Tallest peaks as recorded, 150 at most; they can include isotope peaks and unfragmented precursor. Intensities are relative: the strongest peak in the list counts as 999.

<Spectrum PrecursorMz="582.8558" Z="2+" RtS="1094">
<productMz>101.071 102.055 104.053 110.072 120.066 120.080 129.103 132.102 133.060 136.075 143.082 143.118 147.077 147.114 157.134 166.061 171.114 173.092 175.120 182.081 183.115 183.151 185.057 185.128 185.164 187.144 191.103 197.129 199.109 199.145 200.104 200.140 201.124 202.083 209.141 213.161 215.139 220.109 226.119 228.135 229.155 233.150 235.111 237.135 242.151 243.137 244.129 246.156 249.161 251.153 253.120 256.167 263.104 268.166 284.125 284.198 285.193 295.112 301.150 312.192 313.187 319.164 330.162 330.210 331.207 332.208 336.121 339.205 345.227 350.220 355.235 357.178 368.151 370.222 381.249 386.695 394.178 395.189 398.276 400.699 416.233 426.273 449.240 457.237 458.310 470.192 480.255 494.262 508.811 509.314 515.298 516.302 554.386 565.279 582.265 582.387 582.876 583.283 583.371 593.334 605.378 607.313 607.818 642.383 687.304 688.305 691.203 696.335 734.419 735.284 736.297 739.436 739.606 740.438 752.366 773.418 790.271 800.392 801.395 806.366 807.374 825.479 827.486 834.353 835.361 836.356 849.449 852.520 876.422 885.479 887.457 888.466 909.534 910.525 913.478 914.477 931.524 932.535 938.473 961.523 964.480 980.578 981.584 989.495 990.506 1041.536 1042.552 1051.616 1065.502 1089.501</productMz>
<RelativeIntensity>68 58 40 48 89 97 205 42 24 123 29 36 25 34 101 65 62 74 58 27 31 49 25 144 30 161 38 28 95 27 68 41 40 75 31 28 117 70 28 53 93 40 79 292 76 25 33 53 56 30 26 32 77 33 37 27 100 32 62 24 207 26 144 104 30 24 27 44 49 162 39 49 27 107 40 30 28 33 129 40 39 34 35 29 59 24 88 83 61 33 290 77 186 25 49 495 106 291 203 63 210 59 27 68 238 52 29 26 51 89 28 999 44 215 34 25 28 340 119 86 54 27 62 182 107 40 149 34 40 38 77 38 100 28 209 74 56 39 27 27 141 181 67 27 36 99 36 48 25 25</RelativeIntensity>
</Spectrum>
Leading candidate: IAAGLPPEAVVK
How sure: 50%
Lower-ranked matches: LAAGLPPEAVVK (50%)
Leucine and isoleucine cannot be told apart here.
Precursor neutral mass: 1163.697 Da
Matched peaks, assuming the first: y7 739.44; y7 iso1 740.44; b4 313.19; y1-H2O 129.10; y10 980.58; b2 185.13; y4-H2O 398.28; y7²⁺ 370.22; a2 157.13; a4 285.19; y9 909.53; y2-NH3 229.16; internal PPEAV 494.26; internal AGL 242.15; y6 642.38; internal AAG 200.10; y10 iso1 981.58; internal PPEAVV 593.33; E immonium 102.06; y11 1051.62; internal AGLP 339.21; y8 852.52; b5 426.27; y1 147.11; internal GLP 268.17; b3 256.17

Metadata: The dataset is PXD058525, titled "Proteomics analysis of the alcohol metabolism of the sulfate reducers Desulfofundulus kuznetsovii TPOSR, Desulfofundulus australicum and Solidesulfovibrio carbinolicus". Sample conditions: organism: Desulfofundulus kuznetsovii; strain: TPOSR; material: cells; genotype: wild type; treatment: electron donor: butanol; dose: 5 mM; medium: sulfate basal medium with cobalt and vitamin B12; time: mid-exponential phase; setting: 55 °C. Digestion was done with trypsin. Note that the data were acquired on Orbitrap Exploris 480 with HCD fragmentation.